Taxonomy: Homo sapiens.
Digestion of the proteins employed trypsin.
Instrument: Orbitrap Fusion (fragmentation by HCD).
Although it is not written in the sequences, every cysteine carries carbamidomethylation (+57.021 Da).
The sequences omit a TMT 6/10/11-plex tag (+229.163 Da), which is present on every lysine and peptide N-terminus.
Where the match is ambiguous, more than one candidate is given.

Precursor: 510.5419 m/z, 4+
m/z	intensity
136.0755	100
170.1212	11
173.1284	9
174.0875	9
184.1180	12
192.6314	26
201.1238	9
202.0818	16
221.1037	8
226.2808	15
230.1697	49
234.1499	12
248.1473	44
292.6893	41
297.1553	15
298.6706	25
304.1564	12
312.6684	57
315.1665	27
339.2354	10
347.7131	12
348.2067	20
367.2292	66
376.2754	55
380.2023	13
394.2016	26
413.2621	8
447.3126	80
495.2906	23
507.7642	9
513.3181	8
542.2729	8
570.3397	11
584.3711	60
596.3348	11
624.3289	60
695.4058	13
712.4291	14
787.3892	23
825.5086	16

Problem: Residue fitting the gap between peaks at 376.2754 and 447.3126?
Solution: That is a gap of 71.0372, so it matches alanine (A) (residue mass 71.0371).

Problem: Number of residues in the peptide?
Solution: Peptide length = 13 residues.

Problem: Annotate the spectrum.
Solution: 136.0755 imm. Y, 447.3126 y2, 367.2292 b1, 584.3711 y3, 624.3289 b3, 312.6684 b3²⁺, 376.2754 y1, 230.1697 tag ion, 248.1473 b2²⁺, 292.6893 y3²⁺, 315.1665 int(LNS), 394.2016 b4²⁺, 787.3892 b4, 495.2906 b2, 348.2067 y4-NH3²⁺, 825.5086 y5, 202.0818 int(NS), 297.1553 int(LNS-H2O), 712.4291 y4, 695.4058 y4-NH3, 304.1564 b3-NH3²⁺, 184.1180 b1²⁺, 570.3397 y8²⁺, 596.3348 a3, 339.2354 a1, 201.1238 int(SI), 174.0875 int(NS-CO), 173.1284 int(SI-CO), 507.7642 b6²⁺, 513.3181 y7²⁺, 542.2729 b7-H2O²⁺, 413.2621 y5²⁺

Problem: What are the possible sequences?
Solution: HQEYLNSILQHAK (confidence 99%)

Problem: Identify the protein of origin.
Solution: SWI/SNF-related matrix-associated actin-dependent regulator of chromatin subfamily A member 2 (SMARCA2, P51531), residues 448 to 460; the same sequence is also encoded elsewhere (other genes: 1).

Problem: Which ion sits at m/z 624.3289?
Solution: Peak at m/z 624.3289, assigned b3: the first 3 residues (HQE), charge 1+.

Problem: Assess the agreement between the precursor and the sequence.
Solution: The expected m/z is 510.5414, making the error +1.0 ppm.